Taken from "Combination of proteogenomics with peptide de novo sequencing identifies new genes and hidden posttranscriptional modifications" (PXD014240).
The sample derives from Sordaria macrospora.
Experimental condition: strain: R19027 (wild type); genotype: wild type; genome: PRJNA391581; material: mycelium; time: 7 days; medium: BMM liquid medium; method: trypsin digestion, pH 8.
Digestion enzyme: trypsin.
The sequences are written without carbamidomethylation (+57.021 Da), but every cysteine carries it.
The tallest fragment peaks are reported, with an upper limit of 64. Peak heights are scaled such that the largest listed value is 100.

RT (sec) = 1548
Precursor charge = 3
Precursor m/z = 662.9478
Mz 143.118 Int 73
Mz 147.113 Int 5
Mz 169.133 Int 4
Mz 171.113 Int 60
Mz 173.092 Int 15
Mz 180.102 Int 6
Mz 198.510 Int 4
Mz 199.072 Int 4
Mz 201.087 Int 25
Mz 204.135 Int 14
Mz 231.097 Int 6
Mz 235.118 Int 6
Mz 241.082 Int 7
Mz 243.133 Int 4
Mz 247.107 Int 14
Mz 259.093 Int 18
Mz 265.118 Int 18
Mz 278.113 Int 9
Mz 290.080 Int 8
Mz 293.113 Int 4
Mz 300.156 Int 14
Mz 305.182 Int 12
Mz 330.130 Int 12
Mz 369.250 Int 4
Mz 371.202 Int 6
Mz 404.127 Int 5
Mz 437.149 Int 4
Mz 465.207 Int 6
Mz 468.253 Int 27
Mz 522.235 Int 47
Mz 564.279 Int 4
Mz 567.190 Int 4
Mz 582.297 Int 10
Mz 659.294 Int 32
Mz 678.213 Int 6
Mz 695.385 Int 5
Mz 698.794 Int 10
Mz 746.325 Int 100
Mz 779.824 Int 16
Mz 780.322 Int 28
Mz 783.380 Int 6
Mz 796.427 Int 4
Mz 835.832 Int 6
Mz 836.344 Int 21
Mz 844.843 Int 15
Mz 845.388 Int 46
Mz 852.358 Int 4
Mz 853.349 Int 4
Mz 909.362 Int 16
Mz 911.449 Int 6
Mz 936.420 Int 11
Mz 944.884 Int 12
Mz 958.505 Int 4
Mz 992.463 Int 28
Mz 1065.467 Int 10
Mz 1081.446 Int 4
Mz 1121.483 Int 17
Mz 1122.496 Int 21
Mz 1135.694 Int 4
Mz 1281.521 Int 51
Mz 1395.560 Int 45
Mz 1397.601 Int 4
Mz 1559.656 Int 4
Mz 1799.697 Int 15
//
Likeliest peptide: VAEEYNCEFVSHGCTGK (99%)
Elemental formula: C83H123N23O30S2
Error: -1.6 ppm
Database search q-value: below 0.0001
Protein's organism: Sordaria macrospora
Observed mass: 1985.822 Da
Residues whose order the peaks leave open: V1-A2, Y5-N6, C7-E8
Peak identities: [(746.325, "y7"), (143.118, "a2"), (171.113, "b2"), (1281.521, "y11"), (522.235, "y5"), (845.388, "y8"), (659.294, "y6"), (780.322, "y13²⁺ isotope"), (992.463, "y9"), (201.087, "int AE"), (265.118, "int EY-CO"), (259.093, "int EE"), (779.824, "y13²⁺"), (1799.697, "y15-NH3"), (173.092, "int AE-CO"), (204.135, "y2"), (300.156, "b3"), (305.182, "y3"), (330.130, "int AEE"), (278.113, "int YN"), (290.080, "int CE"), (241.082, "int EE-H2O"), (465.207, "y4"), (835.832, "y14-NH3²⁺"), (231.097, "int EE-CO"), (147.113, "y1"), (437.149, "int CEF"), (567.190, "int EYNC"), (293.113, "int EY")]